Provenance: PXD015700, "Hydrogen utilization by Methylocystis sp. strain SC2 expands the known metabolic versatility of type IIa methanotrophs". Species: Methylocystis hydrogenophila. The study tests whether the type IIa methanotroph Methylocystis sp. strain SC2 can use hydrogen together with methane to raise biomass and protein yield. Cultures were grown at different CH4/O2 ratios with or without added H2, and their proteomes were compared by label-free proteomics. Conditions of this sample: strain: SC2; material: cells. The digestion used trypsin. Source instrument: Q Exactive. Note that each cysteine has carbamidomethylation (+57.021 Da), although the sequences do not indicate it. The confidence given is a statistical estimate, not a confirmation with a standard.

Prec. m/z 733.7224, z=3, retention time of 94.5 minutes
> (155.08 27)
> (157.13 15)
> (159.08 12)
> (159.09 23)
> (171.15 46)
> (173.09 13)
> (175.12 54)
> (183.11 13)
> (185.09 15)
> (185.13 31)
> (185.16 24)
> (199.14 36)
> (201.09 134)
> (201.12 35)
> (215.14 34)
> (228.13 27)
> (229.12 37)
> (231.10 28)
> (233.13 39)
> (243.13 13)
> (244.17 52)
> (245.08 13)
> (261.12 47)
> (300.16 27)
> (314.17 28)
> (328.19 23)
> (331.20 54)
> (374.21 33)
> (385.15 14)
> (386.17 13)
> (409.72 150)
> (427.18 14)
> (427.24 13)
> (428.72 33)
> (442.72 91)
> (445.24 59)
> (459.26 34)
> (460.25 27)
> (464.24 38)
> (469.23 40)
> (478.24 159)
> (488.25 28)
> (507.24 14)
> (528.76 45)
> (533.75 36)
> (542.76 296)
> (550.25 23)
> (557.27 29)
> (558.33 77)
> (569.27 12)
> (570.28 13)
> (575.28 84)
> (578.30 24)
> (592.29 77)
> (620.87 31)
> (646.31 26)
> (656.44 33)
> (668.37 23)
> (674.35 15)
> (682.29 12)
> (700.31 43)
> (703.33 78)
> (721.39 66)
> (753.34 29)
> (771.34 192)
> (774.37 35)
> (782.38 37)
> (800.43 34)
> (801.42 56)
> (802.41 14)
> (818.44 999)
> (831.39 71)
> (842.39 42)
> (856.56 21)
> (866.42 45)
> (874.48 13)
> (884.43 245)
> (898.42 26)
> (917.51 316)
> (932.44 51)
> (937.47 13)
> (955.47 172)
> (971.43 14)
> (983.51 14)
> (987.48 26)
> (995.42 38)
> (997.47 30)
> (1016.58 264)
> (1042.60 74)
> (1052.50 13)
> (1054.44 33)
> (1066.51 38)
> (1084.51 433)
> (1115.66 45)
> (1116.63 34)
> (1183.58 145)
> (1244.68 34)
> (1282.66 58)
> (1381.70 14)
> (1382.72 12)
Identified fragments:
* 157.13 = int. AL-CO
* 171.15 = int. VV-CO
* 173.09 = int. AE-CO
* 185.09 = int. SP
* 185.13 = int. AL
* 199.14 = int. VV
* 201.09 = int. AE
* 201.12 = int. EV-CO
* 228.13 = int. LN
* 229.12 = int. EV
* 233.13 = int. PY-CO
* 244.17 = y_2
* 261.12 = int. PY
* 300.16 = int. AEV
* 314.17 = y_3-NH3
* 328.19 = int. EVV
* 331.20 = y_3
* 374.21 = int. PYL
* 386.17 = b_8++
* 409.72 = y_7++
* 442.72 = b_9++
* 445.24 = y_4
* 459.26 = y_8++
* 469.23 = b_10-H2O++
* 478.24 = b_10++
* 488.25 = int. PYLN
* 533.75 = b_11-H2O++
* 542.76 = b_11++
* 558.33 = y_5
* 569.27 = b_6
* 575.28 = int. PYLNS
* 592.29 = b_12++
* 682.29 = b_7-H2O
* 700.31 = b_7
* 721.39 = y_6
* 753.34 = b_8-H2O
* 771.34 = b_8
* 800.43 = y_7-H2O
* 801.42 = y_7-NH3
* 818.44 = y_7
* 866.42 = b_9-H2O
* 884.43 = b_9
* 917.51 = y_8
* 937.47 = b_10-H2O
* 955.47 = b_10
* 1016.58 = y_9
* 1066.51 = b_11-H2O
* 1084.51 = b_11
* 1183.58 = b_12
* 1244.68 = y_11
* 1282.66 = b_13
Possible identities:
1) SVGHSTMALAEVVVPYLNSPK - confident
PTMs: none | Elemental formula: C98H159N25O30S | Bond coverage: 14 of 20 | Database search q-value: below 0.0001 | Observed mass: 2198.145 Da | Order taken from the database: S1-T6, P20-K21